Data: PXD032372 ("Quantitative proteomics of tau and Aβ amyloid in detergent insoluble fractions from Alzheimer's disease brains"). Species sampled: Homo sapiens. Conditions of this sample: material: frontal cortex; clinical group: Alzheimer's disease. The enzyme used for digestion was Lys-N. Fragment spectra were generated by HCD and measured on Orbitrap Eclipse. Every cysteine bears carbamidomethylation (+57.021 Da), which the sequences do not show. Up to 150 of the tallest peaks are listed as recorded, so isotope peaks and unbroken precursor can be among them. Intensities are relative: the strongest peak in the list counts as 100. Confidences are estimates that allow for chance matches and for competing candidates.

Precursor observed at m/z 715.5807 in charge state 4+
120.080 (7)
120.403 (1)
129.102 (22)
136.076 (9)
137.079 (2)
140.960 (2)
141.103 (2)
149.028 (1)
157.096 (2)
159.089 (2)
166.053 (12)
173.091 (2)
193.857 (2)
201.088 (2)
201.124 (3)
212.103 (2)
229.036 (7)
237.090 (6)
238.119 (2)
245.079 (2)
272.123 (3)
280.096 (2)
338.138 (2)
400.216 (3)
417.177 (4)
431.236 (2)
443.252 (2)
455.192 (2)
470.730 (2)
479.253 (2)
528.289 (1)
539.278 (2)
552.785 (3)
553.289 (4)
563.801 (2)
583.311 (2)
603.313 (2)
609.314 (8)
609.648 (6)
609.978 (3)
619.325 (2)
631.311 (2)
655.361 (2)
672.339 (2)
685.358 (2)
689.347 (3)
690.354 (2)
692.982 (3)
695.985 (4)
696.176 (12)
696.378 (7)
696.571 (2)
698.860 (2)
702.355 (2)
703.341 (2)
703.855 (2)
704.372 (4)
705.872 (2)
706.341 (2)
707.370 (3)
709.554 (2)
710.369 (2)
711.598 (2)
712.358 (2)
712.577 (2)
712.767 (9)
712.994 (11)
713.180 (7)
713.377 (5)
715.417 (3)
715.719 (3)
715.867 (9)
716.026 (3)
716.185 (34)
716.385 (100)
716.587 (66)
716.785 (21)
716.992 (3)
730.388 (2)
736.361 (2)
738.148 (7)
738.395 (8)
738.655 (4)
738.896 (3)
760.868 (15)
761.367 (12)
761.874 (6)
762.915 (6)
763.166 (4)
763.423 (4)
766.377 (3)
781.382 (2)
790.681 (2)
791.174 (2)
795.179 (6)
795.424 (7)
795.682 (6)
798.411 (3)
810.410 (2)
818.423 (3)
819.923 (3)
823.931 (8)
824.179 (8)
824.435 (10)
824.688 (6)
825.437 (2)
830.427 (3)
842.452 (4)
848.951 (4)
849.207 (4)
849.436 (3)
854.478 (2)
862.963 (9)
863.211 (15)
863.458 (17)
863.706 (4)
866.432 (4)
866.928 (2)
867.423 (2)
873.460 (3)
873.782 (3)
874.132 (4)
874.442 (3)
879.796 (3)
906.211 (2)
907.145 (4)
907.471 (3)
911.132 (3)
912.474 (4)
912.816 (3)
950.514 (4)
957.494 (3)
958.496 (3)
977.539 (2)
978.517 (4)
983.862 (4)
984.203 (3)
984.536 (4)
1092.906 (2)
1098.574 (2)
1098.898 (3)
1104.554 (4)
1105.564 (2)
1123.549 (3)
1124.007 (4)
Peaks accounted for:
| m/z | ion |
|---|---|
| 760.868 | b(13)(2+) |
| 761.367 | b(13)(2+) 13C |
| 166.053 | y(1) |
| 136.076 | imm Y |
| 120.080 | imm F |
| 237.090 | y(2) |
| 761.874 | b(13)(2+) 13C2 |
| 866.432 | b(15)(2+) |
| 842.452 | b(7) |
| 1104.554 | b(9) |
| 958.496 | b(8) 13C |
| 957.494 | b(8) |
| 552.785 | b(9)(2+) |
| 703.341 | b(12)(2+) |
| 866.928 | b(15)(2+) 13C |
| 338.138 | y(3) |
| 1105.564 | b(9) 13C |
| 867.423 | b(15)(2+) 13C2 |
| 173.091 | y(2)-CH4SO |
| 431.236 | b(3)-NH3 |
| 137.079 | imm Y 13C |
| 479.253 | b(8)(2+) |
| 470.730 | b(8)-NH3(2+) |
Best hit: KYRGSIHDFPGFDPNQDAEALYTAM[Oxidation]
Estimated confidence: 0.90
Chemical formula: C127H183N33O41S
Mass error: -1.2 ppm
Bond coverage: 9 of 24
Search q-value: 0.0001
Protein match: Annexin A6 (ANXA6, P08133)
Residues: 9-33
Taxon: Homo sapiens
Observed mass: 2858.294 Da